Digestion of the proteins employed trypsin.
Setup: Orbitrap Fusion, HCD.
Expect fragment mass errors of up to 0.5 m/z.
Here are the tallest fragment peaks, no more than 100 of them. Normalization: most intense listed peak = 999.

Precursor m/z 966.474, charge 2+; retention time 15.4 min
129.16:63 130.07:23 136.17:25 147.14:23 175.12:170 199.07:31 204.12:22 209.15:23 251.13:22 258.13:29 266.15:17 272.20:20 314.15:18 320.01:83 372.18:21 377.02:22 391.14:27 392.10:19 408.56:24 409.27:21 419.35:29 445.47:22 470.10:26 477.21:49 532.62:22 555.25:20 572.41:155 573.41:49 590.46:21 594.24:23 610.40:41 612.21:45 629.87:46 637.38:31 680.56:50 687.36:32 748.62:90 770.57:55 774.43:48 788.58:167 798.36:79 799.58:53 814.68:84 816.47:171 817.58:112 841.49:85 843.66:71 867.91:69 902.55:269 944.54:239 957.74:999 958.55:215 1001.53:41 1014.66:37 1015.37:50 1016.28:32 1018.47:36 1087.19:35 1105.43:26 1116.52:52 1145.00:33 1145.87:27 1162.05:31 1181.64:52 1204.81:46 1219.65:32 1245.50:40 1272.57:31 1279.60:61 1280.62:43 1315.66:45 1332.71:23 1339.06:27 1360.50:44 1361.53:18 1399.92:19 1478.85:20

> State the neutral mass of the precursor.
1930.933 Da, i.e. (m/z − 1.00728) × 2.

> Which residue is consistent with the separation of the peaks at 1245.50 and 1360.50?
The spacing comes out at 115.00. That corresponds to aspartate (D), residue mass 115.03.

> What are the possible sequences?
1. YSSVYGASVSDEDLKRR, probability 0.99

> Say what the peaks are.
- 175.12: y1
- 572.41: y4
- 687.36: y5
- 816.47: y6
- 1018.47: y8
- 1204.81: y10
- 1332.71: y12
- 748.62: y13^2
- 841.49: y15^2
- 251.13: b2
- 1116.52: b11
- 1245.50: b12
- 1360.50: b13
- 314.15: y2-NH3
- 1315.66: y12-NH3
- 320.01: b3-H2O
- 419.35: b4-H2O
- 409.27: a4
- 957.74: parent-H2O^2
- 573.41: y4+i
- 817.58: y6+i
- 1361.53: b13+i

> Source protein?
MICOS complex subunit Mic19 (Chchd3, Q9CRB9), residues 49 to 65.

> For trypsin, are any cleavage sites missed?
The count is 2, after K15 and R16.